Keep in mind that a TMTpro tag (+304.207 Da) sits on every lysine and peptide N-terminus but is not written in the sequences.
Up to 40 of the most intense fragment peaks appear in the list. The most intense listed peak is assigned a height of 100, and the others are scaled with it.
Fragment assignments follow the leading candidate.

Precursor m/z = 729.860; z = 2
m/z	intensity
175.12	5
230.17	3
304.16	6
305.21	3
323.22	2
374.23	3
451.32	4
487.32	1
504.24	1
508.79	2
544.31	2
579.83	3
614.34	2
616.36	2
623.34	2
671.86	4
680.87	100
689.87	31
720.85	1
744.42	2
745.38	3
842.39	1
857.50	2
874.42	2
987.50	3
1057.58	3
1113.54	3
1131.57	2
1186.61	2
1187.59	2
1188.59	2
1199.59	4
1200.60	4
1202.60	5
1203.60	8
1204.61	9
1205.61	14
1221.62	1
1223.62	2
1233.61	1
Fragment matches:
| m/z | ion |
|---|---|
| 175.12 | y1 |
| 304.16 | y2 |
| 305.21 | whole tag |
| 504.24 | y4 |
| 616.36 | b3-H3PO4 |
| 680.87 | p-H3PO4++ |
| 720.85 | p-H2O++ |
| 744.42 | b4-H3PO4 |
| 745.38 | y6 |
| 842.39 | b4 |
| 857.50 | b5-H3PO4 |
| 1057.58 | b7-H3PO4 |
Peptide matches:
- ELS[Phospho]QLEAER (favoured)
Neutral mass: 1457.705 Da

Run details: Proteolysis: trypsin. Fragmentation was carried out by HCD.